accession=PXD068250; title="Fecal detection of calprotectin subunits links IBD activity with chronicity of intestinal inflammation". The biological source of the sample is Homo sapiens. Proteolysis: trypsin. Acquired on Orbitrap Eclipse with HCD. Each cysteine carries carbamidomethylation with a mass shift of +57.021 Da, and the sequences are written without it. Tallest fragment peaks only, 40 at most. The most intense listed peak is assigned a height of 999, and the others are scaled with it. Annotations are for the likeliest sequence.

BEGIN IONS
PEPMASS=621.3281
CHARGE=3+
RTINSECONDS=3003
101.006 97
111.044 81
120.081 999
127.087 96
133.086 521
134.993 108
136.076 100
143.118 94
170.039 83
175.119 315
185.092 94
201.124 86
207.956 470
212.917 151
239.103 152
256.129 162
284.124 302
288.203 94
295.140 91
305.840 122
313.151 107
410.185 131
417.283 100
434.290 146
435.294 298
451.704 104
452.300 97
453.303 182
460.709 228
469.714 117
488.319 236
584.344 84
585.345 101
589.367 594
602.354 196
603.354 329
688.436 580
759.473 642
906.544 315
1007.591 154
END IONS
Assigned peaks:
| m/z | ion |
|---|---|
| 175.119 | y1 +R |
| 288.203 | y2 +L |
| 488.319 | y4 +SI |
| 589.367 | y5 +T |
| 688.436 | y6 +V |
| 759.473 | y7 +A |
| 906.544 | y8 +F |
| 1007.591 | y9 +T |
| 284.124 | b2 +(+26.02)-QE |
| 127.087 | a1 |
| 256.129 | a2 |
| 185.092 | int. PS |
| 201.124 | int. VT |
| 295.140 | int. PSQ-H2O |
| 313.151 | int. PSQ |
| 120.081 | imm F |
First choice: (+26.02)-QEPSQGTTTFAVTSILR
Probability correct: 85%
Other candidates: n/a
Modifications: an acetaldehyde adduct on the N-terminus
Error: +2.3 ppm
Explained intensity: 54%
Bond coverage: 9 of 16
Source protein: Immunoglobulin heavy constant alpha 1 (IGHA1, P01876)
Species: Homo sapiens